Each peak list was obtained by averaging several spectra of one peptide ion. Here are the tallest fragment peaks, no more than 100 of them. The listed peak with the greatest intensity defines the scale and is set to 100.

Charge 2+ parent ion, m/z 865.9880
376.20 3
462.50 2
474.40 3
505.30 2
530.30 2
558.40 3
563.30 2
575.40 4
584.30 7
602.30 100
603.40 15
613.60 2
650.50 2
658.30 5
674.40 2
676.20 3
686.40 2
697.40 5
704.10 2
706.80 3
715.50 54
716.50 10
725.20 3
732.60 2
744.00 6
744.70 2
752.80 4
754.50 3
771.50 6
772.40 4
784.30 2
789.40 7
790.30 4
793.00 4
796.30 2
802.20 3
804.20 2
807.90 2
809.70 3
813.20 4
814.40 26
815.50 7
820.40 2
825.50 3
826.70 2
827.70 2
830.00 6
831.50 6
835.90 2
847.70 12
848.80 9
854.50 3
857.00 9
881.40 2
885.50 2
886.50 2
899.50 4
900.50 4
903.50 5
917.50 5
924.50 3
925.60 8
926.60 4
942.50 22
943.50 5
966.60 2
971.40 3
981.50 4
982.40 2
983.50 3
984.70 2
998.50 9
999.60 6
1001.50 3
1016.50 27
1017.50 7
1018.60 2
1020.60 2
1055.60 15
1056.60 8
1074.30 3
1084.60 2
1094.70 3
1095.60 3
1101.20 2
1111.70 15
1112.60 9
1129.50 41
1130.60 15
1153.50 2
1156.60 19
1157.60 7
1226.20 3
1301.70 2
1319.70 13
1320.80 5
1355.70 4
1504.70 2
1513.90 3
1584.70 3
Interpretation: ILGQYTLQVLPEGTAK
Conf.: confident
Mods: none; Formula: C79H131N19O24; Calculated mass: 1729.9614 Da; Share of listed intensity explained: 71%; Bonds covered: 11 of 15; Organism: Schizosaccharomyces pombe
Ion assignments: y4 376.20 | y5 505.30 | y6 602.30 | y7 715.50 | y8 814.40 | y9 942.50 | y10 1055.60 | y11 1156.60 | y12 1319.70 | y14 1504.70 | b5 575.40 | b7 789.40 | b8 917.50 | b9 1016.50 | b10 1129.50 | b12 1355.70 | b14 1513.90 | y6-H2O 584.30 | y7-H2O 697.40 | y9-H2O 924.50 | y12-H2O 1301.70 | b5-NH3 558.40 | b6-H2O 658.30 | b7-H2O 771.50 | b8-H2O 899.50 | b9-H2O 998.50 | b10-H2O 1111.70 | prec-H2O²⁺ 857.00 | y6 13C 603.40 | y7 13C 716.50 | b7 13C 790.30 | y8 13C 815.50 | y9 13C 943.50 | b9 13C 1017.50 | y10 13C 1056.60 | b10 13C 1130.60 | y11 13C 1157.60 | y12 13C 1320.80

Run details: Organism of origin: Schizosaccharomyces pombe. The peptide ions were fragmented by CID. The fragment scans are low resolution (about ±0.5 m/z).